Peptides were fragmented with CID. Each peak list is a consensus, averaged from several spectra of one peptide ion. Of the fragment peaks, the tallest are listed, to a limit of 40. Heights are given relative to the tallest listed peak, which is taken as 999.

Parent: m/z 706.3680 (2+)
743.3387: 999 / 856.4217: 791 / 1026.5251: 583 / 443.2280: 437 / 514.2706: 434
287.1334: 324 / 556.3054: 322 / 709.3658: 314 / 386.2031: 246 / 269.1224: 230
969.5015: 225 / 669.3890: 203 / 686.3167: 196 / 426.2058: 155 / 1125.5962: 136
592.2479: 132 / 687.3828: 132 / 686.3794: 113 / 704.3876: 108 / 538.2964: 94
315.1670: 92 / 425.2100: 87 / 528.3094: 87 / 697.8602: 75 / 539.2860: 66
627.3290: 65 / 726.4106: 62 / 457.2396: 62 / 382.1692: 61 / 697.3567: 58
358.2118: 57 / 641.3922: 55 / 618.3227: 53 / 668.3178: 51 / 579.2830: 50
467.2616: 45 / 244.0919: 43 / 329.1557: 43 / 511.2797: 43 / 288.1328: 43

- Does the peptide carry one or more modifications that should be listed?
  No.

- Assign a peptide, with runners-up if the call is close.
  {"ASQVGIIGGDAPNGR": "99%"}

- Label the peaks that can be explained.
  514.2706 y5, 686.3167 y7, 743.3387 y8, 856.4217 y9, 1026.5251 y11, 1125.5962 y12, 627.3290 y13(2+), 287.1334 b3, 386.2031 b4, 556.3054 b6, 669.3890 b7, 726.4106 b8, 969.5015 b11, 329.1557 y3-NH3, 618.3227 y13-H2O(2+), 269.1224 b3-H2O, 425.2100 b5-H2O, 538.2964 b6-H2O, 358.2118 a4, 528.3094 a6, 641.3922 a7, 697.3567 precursor-H2O(2+), 244.0919 int GDA, 315.1670 int SQV, 288.1328 b3 M+1, 697.8602 precursor-H2O(2+) M+1

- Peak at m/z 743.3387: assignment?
  The ion observed at m/z 743.3387 is y8. It represents the last 8 residues (GGDAPNGR), charge 1+.

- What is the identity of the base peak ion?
  The peak at m/z 743.3387 is assigned to y8, which represents the last 8 residues (GGDAPNGR), charge 1+.